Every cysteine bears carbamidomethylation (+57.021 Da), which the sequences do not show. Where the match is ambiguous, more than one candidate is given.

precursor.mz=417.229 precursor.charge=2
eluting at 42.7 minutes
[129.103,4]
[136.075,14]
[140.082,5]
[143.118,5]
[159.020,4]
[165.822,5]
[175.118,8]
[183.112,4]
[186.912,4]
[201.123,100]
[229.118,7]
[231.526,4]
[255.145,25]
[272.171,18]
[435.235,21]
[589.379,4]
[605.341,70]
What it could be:
#1 DIGIYPR 0.50
#2 DLGIYPR 0.50
Ions assigned (first sequence):
175.118  y1
272.171  y2
435.235  y3
605.341  y5
229.118  b2
255.145  y2-NH3
201.123  a2
136.075  immonium Y

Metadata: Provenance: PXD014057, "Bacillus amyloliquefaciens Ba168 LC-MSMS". Biological source: Bacillus amyloliquefaciens. Shotgun proteomic profiling of the secreted proteins of the biocontrol strain Bacillus amyloliquefaciens Ba168 to identify antimicrobial proteins active against apple blue mold (Penicillium expansum). A single culture supernatant protein sample was analysed; no comparative groups. Sample conditions: strain: Ba168 (CGMCC 6462); material: culture supernatant proteins; medium: inorganic nitrogen medium (glucose, ammonium sulfate); time: 72 h; extract: ammonium sulfate precipitate, tryptic digest. Enzyme: trypsin. Acquired on Q Exactive.